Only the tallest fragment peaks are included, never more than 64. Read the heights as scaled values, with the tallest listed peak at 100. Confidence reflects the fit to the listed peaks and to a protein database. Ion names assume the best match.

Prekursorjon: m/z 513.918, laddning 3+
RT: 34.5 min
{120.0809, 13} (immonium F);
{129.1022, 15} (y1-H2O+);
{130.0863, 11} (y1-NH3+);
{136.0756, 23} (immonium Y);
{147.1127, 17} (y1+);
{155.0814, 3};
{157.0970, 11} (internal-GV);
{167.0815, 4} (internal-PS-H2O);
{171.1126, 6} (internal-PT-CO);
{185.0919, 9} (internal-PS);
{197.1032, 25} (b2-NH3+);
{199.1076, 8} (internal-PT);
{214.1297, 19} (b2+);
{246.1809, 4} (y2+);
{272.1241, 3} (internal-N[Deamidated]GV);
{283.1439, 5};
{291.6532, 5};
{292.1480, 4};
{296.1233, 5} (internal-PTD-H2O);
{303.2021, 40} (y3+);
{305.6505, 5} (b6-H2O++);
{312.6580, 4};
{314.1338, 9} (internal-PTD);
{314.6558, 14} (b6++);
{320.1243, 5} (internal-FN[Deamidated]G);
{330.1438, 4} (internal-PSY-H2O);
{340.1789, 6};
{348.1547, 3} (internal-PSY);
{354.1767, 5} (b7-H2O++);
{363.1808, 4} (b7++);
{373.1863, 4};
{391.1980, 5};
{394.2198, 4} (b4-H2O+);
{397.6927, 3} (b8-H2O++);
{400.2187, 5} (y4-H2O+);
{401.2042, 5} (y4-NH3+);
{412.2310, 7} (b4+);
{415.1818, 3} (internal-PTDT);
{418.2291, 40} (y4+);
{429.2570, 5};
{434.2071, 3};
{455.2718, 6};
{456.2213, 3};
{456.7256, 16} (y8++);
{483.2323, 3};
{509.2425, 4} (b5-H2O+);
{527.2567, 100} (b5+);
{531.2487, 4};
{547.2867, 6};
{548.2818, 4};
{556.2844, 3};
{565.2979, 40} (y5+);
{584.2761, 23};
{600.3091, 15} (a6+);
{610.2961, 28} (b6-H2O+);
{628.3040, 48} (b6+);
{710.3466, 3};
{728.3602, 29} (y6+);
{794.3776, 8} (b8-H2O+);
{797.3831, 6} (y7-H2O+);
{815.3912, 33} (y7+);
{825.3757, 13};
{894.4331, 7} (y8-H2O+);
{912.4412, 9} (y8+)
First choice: GRPTDTPSYFN[Deamidated]GVK [0.99]
Theoretical neutral mass: 1538.7365 Da
Explained intensity: 86%
Cleavages seen: 11 of 13
Species: Homo sapiens
Neutral mass: 1538.732 Da
Order taken from the database: G1-R2, P3-T4

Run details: Material from Homo sapiens was analysed. Cleavage enzyme: trypsin. The experiment used HCD for fragmentation.